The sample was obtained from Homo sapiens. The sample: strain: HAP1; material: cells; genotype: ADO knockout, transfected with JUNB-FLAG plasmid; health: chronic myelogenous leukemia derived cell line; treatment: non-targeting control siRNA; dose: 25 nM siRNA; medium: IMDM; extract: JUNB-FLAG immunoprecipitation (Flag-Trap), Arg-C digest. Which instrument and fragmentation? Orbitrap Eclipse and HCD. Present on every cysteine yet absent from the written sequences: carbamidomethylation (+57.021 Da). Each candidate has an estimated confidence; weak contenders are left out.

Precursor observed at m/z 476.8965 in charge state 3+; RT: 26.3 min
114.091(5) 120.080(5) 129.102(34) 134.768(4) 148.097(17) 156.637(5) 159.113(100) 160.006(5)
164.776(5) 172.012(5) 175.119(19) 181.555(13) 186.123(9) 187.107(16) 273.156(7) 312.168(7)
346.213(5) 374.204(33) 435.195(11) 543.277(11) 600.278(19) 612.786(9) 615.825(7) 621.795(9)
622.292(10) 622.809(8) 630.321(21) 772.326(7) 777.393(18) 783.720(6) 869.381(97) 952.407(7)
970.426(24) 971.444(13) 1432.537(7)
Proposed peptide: SVSGKTPGDFYDR (0.99)
Mass error: -0.3 ppm
Matched intensity: 68%
Bonds covered: 6 of 12
Taxon: Homo sapiens
Matched peaks:
- y1+, 175.119
- y4+, 600.278
- y6+, 772.326
- y7+, 869.381
- y7++, 435.195
- y8+, 970.426
- y11++, 621.795
- b2+, 187.107
- y8-H2O+, 952.407
- y11-H2O++, 612.786
- b6-NH3+, 543.277
- a2+, 159.113
- internal-GK, 186.123
- internal-SGK, 273.156
- internal-SGKT, 374.204
- immonium F, 120.080
- y11++ iso1, 622.292